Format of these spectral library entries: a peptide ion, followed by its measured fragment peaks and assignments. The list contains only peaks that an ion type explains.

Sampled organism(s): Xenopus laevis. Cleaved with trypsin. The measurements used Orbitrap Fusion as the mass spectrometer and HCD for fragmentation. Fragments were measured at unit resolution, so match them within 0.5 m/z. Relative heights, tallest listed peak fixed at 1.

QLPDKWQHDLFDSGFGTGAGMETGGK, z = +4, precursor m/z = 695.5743
120.19 / 0.64 "imm(F)"; 129.05 / 0.56 "y1-H2O"; 147.12 / 0.24 "y1"
214.16 / 1.00 "a2"; 242.13 / 0.43 "b2"; 261.09 / 0.51 "y3"
362.15 / 0.47 "y4"; 363.18 / 0.14 "y4 isotope"; 473.19 / 0.17 "y5-H2O"
491.19 / 0.34 "y5"; 492.21 / 0.11 "y5 isotope"; 574.98 / 0.12 "b9²⁺"
582.25 / 0.12 "b5"; 622.32 / 0.31 "y6"; 679.27 / 0.97 "y7"
680.27 / 0.48 "y7 isotope"; 704.94 / 0.26 "b11²⁺"; 750.33 / 0.44 "y8"
751.27 / 0.26 "y8 isotope"; 807.31 / 0.71 "y9"; 825.58 / 0.46 "b14-H2O²⁺"
834.56 / 0.29 "b14²⁺"; 908.36 / 0.21 "y10"; 947.35 / 0.31 "y11-H2O"
965.38 / 0.22 "y11"; 966.32 / 0.15 "y11 isotope"; 1094.40 / 0.08 "y12-H2O"
1130.53 / 0.22 "b9-H2O"; 1390.65 / 0.11 "b11-H2O"
Estimated confidence: 99%

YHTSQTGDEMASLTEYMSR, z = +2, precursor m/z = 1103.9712
175.06 / 0.05 "y1"; 262.05 / 0.09 "y2"; 273.14 / 0.15 "a2"
284.11 / 0.15 "b2-NH3"; 301.09 / 1.00 "b2"; 384.18 / 0.04 "b3-H2O"
402.16 / 0.29 "b3"; 403.23 / 0.05 "b3 isotope"; 471.15 / 0.05 "b4-H2O"
489.11 / 0.04 "b4"; 556.16 / 0.15 "y4"; 557.15 / 0.05 "y4 isotope"
599.13 / 0.04 "b5-H2O"; 617.23 / 0.06 "b5"; 685.24 / 0.13 "y5"
700.37 / 0.06 "b6-H2O"; 718.32 / 0.04 "b6"; 786.32 / 0.11 "y6"
899.47 / 0.09 "y7"; 986.43 / 0.09 "y8"; 1013.42 / 0.14 "y18-H2O²⁺"
1095.31 / 0.46 "p-H2O²⁺"; 1188.49 / 0.14 "y10"; 1189.44 / 0.10 "y10 isotope"
1221.61 / 0.05 "b11"; 1317.54 / 0.10 "y11"; 1489.59 / 0.12 "y13"
1590.72 / 0.09 "y14"; 1718.68 / 0.04 "y15"; 1805.78 / 0.07 "y16"
1806.65 / 0.09 "y16 isotope"; 1906.90 / 0.05 "y17"
Estimated confidence: 99%